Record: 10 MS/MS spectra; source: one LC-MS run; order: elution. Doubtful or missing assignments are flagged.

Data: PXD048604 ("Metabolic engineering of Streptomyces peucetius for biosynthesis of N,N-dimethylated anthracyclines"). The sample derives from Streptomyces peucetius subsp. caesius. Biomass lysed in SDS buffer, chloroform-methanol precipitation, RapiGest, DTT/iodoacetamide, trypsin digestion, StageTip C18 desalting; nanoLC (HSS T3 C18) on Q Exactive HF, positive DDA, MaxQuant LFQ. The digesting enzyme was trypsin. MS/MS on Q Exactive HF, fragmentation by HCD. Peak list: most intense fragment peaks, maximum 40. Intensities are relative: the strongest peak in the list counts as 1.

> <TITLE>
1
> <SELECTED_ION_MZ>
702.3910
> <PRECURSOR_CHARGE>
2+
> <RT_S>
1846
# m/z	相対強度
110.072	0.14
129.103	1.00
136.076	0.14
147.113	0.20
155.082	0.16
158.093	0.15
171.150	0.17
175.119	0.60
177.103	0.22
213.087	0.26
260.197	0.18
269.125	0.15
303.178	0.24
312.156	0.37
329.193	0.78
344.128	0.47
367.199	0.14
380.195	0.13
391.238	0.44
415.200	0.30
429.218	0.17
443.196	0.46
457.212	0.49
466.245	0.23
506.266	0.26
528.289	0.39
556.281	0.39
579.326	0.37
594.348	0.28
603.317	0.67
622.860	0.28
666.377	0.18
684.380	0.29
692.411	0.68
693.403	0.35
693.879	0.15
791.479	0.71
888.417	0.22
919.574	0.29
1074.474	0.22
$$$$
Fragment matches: 175.119 y(1), 303.178 y(3), 466.245 y(4), 579.326 y(5), 692.411 y(6), 791.479 y(7), 919.574 y(8), 594.348 y(11)^2, 622.860 y(12)^2, 666.377 y(13)^2, 158.093 y(1)-NH3, 269.125 internal-PGN, 136.076 imm. Y
ID: ASGPGNKVILYGAR selected as M+1, high
Taxon: Streptomyces peucetius
Observed mass: 1402.767 Da (M+1 peak)

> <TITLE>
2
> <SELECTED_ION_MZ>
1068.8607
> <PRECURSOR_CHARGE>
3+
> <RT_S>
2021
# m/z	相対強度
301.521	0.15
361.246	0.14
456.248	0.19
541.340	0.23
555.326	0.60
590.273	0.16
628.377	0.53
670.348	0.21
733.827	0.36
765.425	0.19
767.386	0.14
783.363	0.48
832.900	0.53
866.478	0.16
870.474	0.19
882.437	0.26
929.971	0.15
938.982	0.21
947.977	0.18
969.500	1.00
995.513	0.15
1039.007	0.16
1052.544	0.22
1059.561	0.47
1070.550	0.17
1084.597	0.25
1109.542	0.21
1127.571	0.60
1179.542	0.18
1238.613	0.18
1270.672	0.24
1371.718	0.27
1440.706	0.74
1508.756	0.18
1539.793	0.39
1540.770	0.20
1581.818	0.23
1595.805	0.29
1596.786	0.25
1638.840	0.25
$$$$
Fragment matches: 541.340 y(5), 628.377 y(6), 969.500 y(9), 1070.550 y(10), 1127.571 y(11), 1440.706 y(14), 1539.793 y(15), 1638.840 y(16), 767.386 b(6), 1179.542 b(10), 590.273 b(10)^2, 733.827 b(13)^2, 783.363 b(14)^2, 832.900 b(15)^2, 882.437 b(16)^2, 1039.007 b(19)^2, 1052.544 y(10)-H2O, 1109.542 y(11)-H2O, 1238.613 y(12)-NH3, 456.248 internal-KETP
ID: HRDKETPEADTGEVVVGQQGTPEDSGPVLR selected as M+1, high
Observed mass: 3203.560 Da (M+1 peak)

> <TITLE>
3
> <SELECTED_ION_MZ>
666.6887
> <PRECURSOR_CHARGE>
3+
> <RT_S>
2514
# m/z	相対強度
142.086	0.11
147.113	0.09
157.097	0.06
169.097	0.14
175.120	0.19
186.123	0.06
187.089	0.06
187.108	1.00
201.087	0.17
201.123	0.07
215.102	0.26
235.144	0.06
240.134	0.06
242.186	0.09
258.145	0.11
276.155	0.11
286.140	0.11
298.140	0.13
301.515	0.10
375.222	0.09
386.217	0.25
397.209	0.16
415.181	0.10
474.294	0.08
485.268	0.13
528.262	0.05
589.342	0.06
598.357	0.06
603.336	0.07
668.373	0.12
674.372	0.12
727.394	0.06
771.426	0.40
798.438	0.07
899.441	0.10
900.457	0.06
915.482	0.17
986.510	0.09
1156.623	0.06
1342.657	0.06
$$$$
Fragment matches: 147.113 y(1), 276.155 y(2), 375.222 y(3), 474.294 y(4), 603.336 y(5), 674.372 y(6), 771.426 y(7), 386.217 y(7)^2, 915.482 y(9), 986.510 y(10), 1156.623 y(12), 215.102 b(2), 286.140 b(3), 415.181 b(4), 528.262 b(5), 727.394 b(7), 899.441 b(9), 187.108 a(2), 258.145 a(3), 169.097 internal-PA, 201.087 internal-AE, 242.186 internal-LK, 298.140 internal-PAE, 397.209 internal-PAEV
ID: DVAELKAN[Deamidated]GLAGSPAEVVEK, high
Observed mass: 1997.044 Da

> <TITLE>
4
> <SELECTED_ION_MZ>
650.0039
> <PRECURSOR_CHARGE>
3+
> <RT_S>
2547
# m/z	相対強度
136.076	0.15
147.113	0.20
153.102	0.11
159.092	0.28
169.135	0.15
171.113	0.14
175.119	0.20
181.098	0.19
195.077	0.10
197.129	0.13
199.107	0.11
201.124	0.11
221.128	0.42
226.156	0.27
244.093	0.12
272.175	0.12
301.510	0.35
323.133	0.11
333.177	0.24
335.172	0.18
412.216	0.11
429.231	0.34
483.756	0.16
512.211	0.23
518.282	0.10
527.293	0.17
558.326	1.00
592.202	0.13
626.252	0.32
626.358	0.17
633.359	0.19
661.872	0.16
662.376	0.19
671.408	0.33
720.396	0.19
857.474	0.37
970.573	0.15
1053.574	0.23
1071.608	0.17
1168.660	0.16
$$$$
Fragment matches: 147.113 y(1), 333.177 y(3), 558.326 y(5), 671.408 y(6), 857.474 y(7), 970.573 y(8), 1071.608 y(9), 1168.660 y(10), 661.872 y(12)^2, 512.211 b(5), 626.252 b(6), 195.077 b(2)-NH3, 323.133 b(3)-NH3, 171.113 internal-PT-CO, 181.098 internal-PT-H2O, 199.107 internal-PT, 226.156 internal-PK, 244.093 internal-QN[Deamidated], 412.216 internal-PKGE, 159.092 imm. W, 662.376 y(12)^2+i
ID: NPQN[Deamidated]GNPGPTLWLPKGEK, low; alternatively NPQNGN[Deamidated]PGPTLWLPKGEK, very low; alternatively N[Deamidated]PQNGNPGPTLWLPKGEK, very low
Taxon: Streptomyces peucetius
Observed mass: 1946.990 Da

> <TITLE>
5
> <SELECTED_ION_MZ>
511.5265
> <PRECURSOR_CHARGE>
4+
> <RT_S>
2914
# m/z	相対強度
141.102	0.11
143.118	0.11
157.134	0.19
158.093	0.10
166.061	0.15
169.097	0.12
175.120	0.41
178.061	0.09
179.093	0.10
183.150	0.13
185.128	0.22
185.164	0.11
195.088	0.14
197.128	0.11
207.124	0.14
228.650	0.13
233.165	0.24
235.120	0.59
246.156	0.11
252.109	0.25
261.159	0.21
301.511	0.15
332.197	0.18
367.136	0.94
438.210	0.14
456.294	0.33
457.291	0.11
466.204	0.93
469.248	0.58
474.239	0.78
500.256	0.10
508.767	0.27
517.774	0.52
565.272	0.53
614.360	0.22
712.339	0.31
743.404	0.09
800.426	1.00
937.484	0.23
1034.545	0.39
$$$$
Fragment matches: 175.120 y(1), 246.156 y(2), 456.294 y(4), 228.650 y(4)^2, 614.360 y(6), 743.404 y(7), 800.426 y(8), 937.484 y(9), 469.248 y(9)^2, 1034.545 y(10), 517.774 y(10)^2, 252.109 b(2), 367.136 b(3), 466.204 b(4), 565.272 b(5), 712.339 b(6), 158.093 y(1)-NH3, 508.767 y(10)-H2O^2, 438.210 a(4), 141.102 internal-AP-CO, 157.134 internal-LA-CO, 169.097 internal-AP, 185.128 internal-LA, 195.088 internal-HG, 207.124 internal-PH-CO, 233.165 internal-FL-CO, 235.120 internal-PH, 261.159 internal-FL, 332.197 internal-FLA
ID: [Carbamidomethyl]-GHDVVFLALPHGESAPLAR, moderate
Observed mass: 2042.077 Da

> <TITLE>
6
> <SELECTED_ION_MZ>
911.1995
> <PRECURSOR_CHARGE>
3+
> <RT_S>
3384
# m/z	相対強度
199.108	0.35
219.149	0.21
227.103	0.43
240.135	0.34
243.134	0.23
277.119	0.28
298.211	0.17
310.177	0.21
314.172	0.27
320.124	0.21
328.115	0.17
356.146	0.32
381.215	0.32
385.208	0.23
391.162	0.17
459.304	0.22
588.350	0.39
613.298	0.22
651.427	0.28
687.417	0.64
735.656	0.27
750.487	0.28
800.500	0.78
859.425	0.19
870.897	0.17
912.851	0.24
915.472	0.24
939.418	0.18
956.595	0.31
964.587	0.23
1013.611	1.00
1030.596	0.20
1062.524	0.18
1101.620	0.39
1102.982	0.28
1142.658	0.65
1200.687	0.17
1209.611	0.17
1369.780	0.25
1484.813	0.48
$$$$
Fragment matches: nothing assigned
ID: unknown
Observed mass: 2730.577 Da

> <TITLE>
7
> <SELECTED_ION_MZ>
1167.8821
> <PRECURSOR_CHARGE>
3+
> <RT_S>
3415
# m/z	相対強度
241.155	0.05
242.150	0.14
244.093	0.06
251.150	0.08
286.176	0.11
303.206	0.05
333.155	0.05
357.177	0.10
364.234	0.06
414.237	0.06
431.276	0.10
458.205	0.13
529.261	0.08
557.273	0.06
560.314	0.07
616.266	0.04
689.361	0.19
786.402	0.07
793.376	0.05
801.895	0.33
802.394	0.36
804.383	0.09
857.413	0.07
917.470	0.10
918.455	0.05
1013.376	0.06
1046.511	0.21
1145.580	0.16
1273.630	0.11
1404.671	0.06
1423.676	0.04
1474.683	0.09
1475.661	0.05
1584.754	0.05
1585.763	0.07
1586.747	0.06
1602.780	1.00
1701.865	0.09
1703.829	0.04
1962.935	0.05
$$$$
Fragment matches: 431.276 y(4), 560.314 y(5), 689.361 y(6), 804.383 y(7), 917.470 y(8), 1046.511 y(9), 1145.580 y(10), 1273.630 y(11), 1404.671 y(12), 1602.780 y(14), 801.895 y(14)^2, 1701.865 y(15), 1962.935 y(17), 286.176 b(3), 414.237 b(4), 529.261 b(5), 786.402 b(8), 1584.754 y(14)-H2O, 1585.763 y(14)-NH3, 793.376 y(14)-NH3^2, 242.150 internal-LQ, 244.093 internal-QD, 333.155 internal-ANF, 357.177 internal-LQD, 458.205 internal-PTMQ, 557.273 internal-PTMQV, 802.394 y(14)^2+i
ID: TALQDSGIDYDSAEANFVPTMQVELDEEGARK selected as M+2, very high
Observed mass: 3500.624 Da (M+2 peak)

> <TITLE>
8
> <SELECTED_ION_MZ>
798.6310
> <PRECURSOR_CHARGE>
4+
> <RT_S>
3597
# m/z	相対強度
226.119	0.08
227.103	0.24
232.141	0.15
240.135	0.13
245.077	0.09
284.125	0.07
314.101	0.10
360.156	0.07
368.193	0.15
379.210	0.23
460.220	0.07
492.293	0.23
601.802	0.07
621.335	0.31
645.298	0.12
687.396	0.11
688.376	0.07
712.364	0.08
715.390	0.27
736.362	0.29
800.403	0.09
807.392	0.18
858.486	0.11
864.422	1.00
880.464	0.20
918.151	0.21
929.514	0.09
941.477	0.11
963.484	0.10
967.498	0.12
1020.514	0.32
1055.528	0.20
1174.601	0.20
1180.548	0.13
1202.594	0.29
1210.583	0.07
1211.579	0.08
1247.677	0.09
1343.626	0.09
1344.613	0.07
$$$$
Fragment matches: 232.141 y(2), 379.210 y(3), 492.293 y(4), 621.335 y(5), 736.362 y(6), 807.392 y(7), 864.422 y(8), 963.484 y(9), 1020.514 y(10), 1180.548 y(11), 715.390 b(7), 941.477 b(9), 1055.528 b(11), 1202.594 b(12), 601.802 b(12)^2, 712.364 b(15)-H2O^2, 687.396 a(7), 1174.601 a(12), 227.103 internal-PE, 240.135 internal-PAA, 245.077 internal-DE, 284.125 internal-PEG, 368.193 internal-PAAQ
ID: GSRPLGFPEGGFPAAQGGYYC[Carbamidomethyl]GVGADEIFGR selected as M+2, very high
Taxon: Streptomyces peucetius
Observed mass: 3190.495 Da (M+2 peak)

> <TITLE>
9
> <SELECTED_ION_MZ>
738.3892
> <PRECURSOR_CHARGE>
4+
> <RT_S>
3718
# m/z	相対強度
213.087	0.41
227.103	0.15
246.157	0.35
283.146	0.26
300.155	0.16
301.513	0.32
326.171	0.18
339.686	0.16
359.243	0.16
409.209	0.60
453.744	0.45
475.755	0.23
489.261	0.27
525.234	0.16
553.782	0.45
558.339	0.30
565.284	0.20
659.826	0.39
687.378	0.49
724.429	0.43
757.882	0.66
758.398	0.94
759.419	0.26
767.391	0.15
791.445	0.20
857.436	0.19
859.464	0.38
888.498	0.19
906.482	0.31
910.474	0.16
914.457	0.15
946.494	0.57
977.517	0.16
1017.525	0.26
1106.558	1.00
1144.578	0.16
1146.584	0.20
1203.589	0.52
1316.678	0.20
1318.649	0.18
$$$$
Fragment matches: 246.157 y(2), 359.243 y(3), 558.339 y(5), 687.378 y(6), 859.464 y(8), 946.494 y(9), 1017.525 y(10), 1146.584 y(11), 1316.678 y(13), 565.284 b(5), 283.146 b(5)^2, 339.686 b(6)^2, 791.445 b(7), 906.482 b(8), 453.744 b(8)^2, 977.517 b(9), 489.261 b(9)^2, 1106.558 b(10), 553.782 b(10)^2, 1318.649 b(12), 659.826 b(12)^2, 757.882 b(14)-H2O^2, 213.087 internal-PD, 227.103 internal-EP, 300.155 internal-LDA, 326.171 internal-PDL
ID: RGVHDLLDAEPDLTVIGEASTAEQALAR selected as M+3, very high
Observed mass: 2949.528 Da (M+3 peak)

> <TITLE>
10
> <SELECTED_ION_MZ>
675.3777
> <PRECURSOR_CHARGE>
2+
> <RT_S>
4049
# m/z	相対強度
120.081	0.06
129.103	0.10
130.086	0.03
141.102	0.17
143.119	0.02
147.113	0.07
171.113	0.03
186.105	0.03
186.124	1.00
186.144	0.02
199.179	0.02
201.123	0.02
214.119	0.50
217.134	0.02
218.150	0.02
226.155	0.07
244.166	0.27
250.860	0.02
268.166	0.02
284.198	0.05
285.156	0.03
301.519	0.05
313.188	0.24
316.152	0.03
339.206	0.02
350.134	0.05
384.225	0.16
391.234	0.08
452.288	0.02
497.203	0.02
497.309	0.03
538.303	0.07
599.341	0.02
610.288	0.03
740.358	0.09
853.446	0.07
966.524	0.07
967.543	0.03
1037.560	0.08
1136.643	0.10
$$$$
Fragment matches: 147.113 y(1), 244.166 y(2), 391.234 y(3), 538.303 y(4), 740.358 y(6), 853.446 y(7), 966.524 y(8), 1037.560 y(9), 1136.643 y(10), 214.119 b(2), 313.188 b(3), 384.225 b(4), 497.309 b(5), 129.103 y(1)-H2O, 130.086 y(1)-NH3, 226.155 y(2)-H2O, 186.124 a(2), 143.119 internal-VA-CO, 171.113 internal-VA, 201.123 internal-LS, 284.198 internal-VAL, 316.152 internal-LSD, 350.134 internal-SDF, 497.203 internal-SDFF, 120.081 imm. F
ID: [Carbamidomethyl]-GVVALLSDFFPK, moderate
Observed mass: 1348.741 Da